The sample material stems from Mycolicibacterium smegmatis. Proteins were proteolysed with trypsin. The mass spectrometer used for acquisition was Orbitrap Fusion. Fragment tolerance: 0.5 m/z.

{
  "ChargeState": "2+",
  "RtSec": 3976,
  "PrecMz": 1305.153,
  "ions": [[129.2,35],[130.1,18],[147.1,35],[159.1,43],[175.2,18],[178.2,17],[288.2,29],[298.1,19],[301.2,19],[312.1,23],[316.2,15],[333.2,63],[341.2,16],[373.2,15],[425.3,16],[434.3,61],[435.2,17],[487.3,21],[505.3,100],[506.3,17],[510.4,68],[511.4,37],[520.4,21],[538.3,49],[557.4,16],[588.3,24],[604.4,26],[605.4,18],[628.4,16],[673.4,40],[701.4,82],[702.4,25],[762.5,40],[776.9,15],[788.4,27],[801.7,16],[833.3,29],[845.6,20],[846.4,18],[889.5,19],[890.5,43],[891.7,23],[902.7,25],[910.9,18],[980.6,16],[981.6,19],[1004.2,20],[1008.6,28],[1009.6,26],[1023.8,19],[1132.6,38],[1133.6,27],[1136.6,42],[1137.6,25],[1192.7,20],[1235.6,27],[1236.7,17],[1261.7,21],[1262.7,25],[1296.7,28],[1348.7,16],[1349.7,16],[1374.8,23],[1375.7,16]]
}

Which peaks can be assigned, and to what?
y1-H2O at 129.2; y1 at 147.1; immonium W at 159.1; y2-NH3 at 316.2; y2 at 333.2; a4 at 373.2; y3 at 434.3; y3 isotope at 435.2; y4-H2O at 487.3; y4 at 505.3; y4 isotope at 506.3; a5 at 510.4; b5-H2O at 520.4; b5 at 538.3; y5 at 604.4; a6 at 673.4; b6 at 701.4; b6 isotope at 702.4; y7 at 762.5; b7 at 788.4; y16++ at 801.7; b8 at 845.6; y9 at 890.5; y9 isotope at 891.7; a9 at 980.6; b9 at 1008.6; y12 at 1132.6; y12 isotope at 1133.6; b10 at 1136.6; b10 isotope at 1137.6; b11 at 1235.6; b11 isotope at 1236.7; y13 at 1261.7; b12 at 1348.7; b12 isotope at 1349.7; y14 at 1374.8; y14 isotope at 1375.7

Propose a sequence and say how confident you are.
ILSSHYSGYQVLEGGQGAGTVATWK (prob. 99%)

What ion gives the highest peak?
That's y4 at m/z 505.3, in other words the last 4 residues (ATWK), charge 1+.

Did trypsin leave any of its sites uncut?
No site was missed.

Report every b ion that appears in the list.
b5, b6, b7, b8, b9, b10, b11 and b12.

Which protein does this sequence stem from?
KanY protein (MSMEI_6117, I7FUI2), residues 33 to 57.